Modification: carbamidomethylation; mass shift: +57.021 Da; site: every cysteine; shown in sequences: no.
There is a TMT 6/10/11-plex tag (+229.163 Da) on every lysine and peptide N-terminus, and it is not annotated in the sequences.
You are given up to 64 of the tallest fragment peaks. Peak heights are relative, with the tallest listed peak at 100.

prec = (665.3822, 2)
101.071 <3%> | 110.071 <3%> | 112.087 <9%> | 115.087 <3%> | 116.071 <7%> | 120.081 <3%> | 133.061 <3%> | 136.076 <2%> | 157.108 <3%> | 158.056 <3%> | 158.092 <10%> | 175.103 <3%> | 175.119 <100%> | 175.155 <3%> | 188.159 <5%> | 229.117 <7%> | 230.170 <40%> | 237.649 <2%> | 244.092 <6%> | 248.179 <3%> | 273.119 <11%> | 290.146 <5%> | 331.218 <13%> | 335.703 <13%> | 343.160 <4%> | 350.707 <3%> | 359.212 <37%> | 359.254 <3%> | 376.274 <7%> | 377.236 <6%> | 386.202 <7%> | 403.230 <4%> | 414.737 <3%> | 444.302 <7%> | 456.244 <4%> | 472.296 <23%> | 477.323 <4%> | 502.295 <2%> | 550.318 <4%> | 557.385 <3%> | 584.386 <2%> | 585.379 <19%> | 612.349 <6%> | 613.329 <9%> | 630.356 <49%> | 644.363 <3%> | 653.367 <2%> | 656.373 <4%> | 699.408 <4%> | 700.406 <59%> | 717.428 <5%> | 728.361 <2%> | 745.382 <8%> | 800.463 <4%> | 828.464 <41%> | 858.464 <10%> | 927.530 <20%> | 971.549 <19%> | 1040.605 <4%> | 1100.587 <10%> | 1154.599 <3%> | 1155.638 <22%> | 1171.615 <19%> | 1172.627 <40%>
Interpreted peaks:
175.119: y1
290.146: y2
403.230: y3
502.295: y4
630.356: y5
745.382: y6
858.464: y7
971.549: y8
359.212: b1
472.296: b2
585.379: b3
700.406: b4
828.464: b5
927.530: b6
1155.638: b8
157.108: y1-H2O
158.092: y1-NH3
273.119: y2-NH3
386.202: y3-NH3
612.349: y5-H2O
613.329: y5-NH3
728.361: y6-NH3
331.218: a1
444.302: a2
557.385: a3
656.373: parent-H2O 2+
229.117: int ID
244.092: int DQ
343.160: int DQV
456.244: int IDQV
101.071: Q immonium
112.087: R-NH3 immonium
230.170: whole tag
ID: EIIDQVLDR, probability 0.99
PTMs: only the fixed ones; Theoretical neutral mass: 1328.7503 Da; Matched intensity: 76%; Order not shown by the fragments: none

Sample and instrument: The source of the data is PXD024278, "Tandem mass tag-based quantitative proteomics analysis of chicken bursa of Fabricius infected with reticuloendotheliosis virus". The sample was sourced from Gallus gallus. Sample conditions: strain: specific-pathogen-free chicken; material: bursa of Fabricius; fraction: 5. The digesting enzyme was trypsin. The measurements used Q Exactive Plus as the mass spectrometer and HCD for fragmentation.